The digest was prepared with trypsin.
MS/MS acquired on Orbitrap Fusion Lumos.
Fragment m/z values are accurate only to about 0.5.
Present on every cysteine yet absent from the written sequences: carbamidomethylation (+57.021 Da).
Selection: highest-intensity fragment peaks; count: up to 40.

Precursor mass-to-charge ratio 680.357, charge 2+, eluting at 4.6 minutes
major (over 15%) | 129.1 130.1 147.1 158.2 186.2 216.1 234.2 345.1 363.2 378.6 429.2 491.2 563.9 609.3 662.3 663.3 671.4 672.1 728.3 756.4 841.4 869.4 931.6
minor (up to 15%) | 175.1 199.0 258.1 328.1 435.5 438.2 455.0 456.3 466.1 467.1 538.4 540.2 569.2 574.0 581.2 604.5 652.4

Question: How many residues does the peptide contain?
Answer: 12 residues.

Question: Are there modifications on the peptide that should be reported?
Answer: No modifications to list.

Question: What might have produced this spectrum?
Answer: {"NASRPMVIQESK": "confident"}

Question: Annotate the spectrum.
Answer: y1 (147.1) | y2 (234.2) | y3 (363.2) | y4 (491.2) | y5 (604.5) | y8 (931.6) | b2 (186.2) | b4 (429.2) | b7 (756.4) | b8 (869.4) | b10 2+ (563.9) | y1-H2O (129.1) | y2-H2O (216.1) | a2 (158.2) | precursor-H2O 2+ (671.4)

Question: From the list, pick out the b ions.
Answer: b2, b4, b7, b8 and b10.